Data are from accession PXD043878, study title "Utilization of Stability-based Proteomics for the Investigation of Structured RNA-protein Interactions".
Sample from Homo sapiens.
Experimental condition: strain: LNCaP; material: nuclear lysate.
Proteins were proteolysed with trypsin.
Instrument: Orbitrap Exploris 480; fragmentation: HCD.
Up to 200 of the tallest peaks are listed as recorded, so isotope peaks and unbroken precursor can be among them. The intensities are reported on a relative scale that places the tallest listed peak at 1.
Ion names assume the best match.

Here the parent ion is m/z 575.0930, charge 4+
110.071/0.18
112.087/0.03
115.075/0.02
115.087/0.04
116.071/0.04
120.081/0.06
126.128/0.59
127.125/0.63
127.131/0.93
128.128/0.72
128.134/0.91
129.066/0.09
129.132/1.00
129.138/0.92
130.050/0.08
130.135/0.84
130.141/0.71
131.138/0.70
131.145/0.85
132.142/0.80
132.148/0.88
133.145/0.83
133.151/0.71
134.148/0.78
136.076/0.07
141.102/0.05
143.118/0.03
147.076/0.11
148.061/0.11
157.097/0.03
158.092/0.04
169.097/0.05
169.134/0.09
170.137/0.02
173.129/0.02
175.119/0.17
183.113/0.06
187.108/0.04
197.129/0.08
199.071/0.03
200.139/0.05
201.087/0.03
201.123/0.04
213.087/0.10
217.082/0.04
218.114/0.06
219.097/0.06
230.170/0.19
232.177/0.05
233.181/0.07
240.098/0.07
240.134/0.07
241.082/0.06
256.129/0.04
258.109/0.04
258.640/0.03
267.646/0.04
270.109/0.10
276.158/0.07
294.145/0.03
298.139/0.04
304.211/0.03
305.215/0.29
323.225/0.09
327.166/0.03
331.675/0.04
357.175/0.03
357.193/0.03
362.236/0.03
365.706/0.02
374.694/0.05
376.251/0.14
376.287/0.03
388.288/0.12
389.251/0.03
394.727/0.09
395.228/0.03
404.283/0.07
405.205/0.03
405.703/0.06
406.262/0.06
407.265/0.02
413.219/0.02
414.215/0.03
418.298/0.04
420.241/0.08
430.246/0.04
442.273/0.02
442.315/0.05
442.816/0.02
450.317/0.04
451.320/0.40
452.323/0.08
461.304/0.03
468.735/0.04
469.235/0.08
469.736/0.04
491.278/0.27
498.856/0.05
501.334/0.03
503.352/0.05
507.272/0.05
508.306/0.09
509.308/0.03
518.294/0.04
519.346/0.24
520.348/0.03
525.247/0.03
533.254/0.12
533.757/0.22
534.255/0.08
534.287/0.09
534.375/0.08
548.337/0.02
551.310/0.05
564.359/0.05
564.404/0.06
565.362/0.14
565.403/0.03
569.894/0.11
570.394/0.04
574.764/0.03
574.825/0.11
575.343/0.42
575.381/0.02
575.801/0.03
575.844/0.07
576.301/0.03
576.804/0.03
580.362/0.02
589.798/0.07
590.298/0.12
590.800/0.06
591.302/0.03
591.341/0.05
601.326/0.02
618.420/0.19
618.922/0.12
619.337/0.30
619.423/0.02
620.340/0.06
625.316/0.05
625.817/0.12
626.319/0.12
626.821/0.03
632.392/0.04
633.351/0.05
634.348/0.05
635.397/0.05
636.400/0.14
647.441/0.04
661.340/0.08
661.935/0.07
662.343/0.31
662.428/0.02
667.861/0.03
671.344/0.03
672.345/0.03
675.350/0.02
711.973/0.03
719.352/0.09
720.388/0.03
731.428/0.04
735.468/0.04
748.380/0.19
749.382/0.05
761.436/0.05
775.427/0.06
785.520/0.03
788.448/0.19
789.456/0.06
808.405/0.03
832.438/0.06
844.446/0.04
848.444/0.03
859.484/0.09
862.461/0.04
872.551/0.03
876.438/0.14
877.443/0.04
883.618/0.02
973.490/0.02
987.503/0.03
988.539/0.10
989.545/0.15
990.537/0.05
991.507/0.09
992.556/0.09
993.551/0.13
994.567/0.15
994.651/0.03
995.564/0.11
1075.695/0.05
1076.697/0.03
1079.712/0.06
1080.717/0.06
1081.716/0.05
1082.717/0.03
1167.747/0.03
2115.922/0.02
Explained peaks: y(1) +K(tmtpro) (451.320), y(2) +K(tmtpro) (883.618), y(2)^2 (442.315), y(3)^2 +I (498.856), y(4)^2 +A (534.375), y(5)^2 +A (569.894), y(6)^2 +P (618.420), y(7)^2 +S (661.935), b(1) +(tmtpro)-A (376.251), b(2) +D (491.278), b(3) +Q (619.337), b(4) +E (748.380), b(5) +Q (876.438), b(3)-18 (601.326), a(3) (591.341), a(4) (720.388), a(5) (848.444), int PAA (240.134), int SPA (256.129), int SPAA (327.166), int EQV (357.175), int PAAIK(tmtpro) (785.520), cleaved tag (305.215), reporter ion (126.128), reporter ion (127.125), reporter ion (127.131), reporter ion (128.128), reporter ion (128.134), reporter ion (129.132), reporter ion (129.138), reporter ion (130.135), reporter ion (130.141), reporter ion (131.138), reporter ion (131.145), reporter ion (132.142), reporter ion (132.148), reporter ion (133.145), reporter ion (133.151), reporter ion (134.148), y(2)^2 M+1 (442.816), y(1) M+1 (452.323), y(5)^2 M+1 (570.394), y(6)^2 M+1 (618.922), y(6)^2 M+2 (619.423), b(3) M+1 (620.340), b(4) M+1 (749.382), b(5) M+1 (877.443)
Top hit: (tmtpro)-ADQEQVSPAAIK(tmtpro)K(tmtpro) [very strong, 99%]
Formula: C83[13C]21H176N20[15N]6O30
Precursor error: -6.2 ppm
Bond coverage: 12 of 12
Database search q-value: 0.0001
Protein's organism: Homo sapiens
Termini: one end was not made by the enzyme